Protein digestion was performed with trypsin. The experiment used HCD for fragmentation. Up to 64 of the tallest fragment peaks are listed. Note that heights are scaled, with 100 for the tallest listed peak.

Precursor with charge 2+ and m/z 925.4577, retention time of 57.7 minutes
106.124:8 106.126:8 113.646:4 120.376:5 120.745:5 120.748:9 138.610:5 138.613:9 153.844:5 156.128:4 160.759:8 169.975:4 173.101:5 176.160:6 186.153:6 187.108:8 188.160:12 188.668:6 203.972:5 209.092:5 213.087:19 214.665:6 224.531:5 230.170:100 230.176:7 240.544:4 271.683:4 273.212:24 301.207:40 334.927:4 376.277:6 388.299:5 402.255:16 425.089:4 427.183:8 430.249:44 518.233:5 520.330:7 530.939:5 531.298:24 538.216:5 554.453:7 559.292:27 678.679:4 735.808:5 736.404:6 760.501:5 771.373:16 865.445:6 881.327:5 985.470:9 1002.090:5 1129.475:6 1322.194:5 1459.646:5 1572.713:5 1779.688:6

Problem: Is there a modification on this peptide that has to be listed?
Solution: Yes, the peptide is modified: a TMT 6/10/11-plex tag on the N-terminus and a TMT 6/10/11-plex tag on K13.

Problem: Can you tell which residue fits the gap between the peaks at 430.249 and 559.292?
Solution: The interval measures 129.043 and matches glutamate (E), residue mass 129.043.

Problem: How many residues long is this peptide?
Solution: Residues: 13.

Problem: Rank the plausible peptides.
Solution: (tmt)-AEEPDVDEESGSK(tmt) (prob. 0.99)

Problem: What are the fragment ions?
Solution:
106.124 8 unassigned
106.126 8 unassigned
113.646 4 unassigned
120.376 5 unassigned
120.745 5 unassigned
120.748 9 unassigned
138.610 5 unassigned
138.613 9 unassigned
153.844 5 unassigned
156.128 4 unassigned
160.759 8 unassigned
169.975 4 unassigned
173.101 5 unassigned
176.160 6 unassigned
186.153 6 unassigned
187.108 8 unassigned
188.160 12 unassigned
188.668 6 unassigned
203.972 5 unassigned
209.092 5 unassigned
213.087 19 unassigned
214.665 6 unassigned
224.531 5 unassigned
230.170 100 intact tag
230.176 7 unassigned
240.544 4 unassigned
271.683 4 unassigned
273.212 24 a1
301.207 40 b1
334.927 4 unassigned
376.277 6 y1
388.299 5 unassigned
402.255 16 a2
425.089 4 unassigned
427.183 8 PDVD internal
430.249 44 b2
518.233 5 unassigned
520.330 7 y3
530.939 5 unassigned
531.298 24 a3
538.216 5 unassigned
554.453 7 unassigned
559.292 27 b3
678.679 4 unassigned
735.808 5 unassigned
736.404 6 y5
760.501 5 unassigned
771.373 16 b5
865.445 6 y6
881.327 5 unassigned
985.470 9 b7
1002.090 5 unassigned
1129.475 6 unassigned
1322.194 5 unassigned
1459.646 5 unassigned
1572.713 5 unassigned
1779.688 6 unassigned

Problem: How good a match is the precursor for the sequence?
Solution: Using the theoretical m/z of 925.4570, one obtains an error of +0.7 ppm.

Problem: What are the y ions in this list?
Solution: y1, y3, y5 and y6.

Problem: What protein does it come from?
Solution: Recombination repair protein 1 (Rrp1, P27864), residues 384 to 396.

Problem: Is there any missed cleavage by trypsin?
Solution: No, none.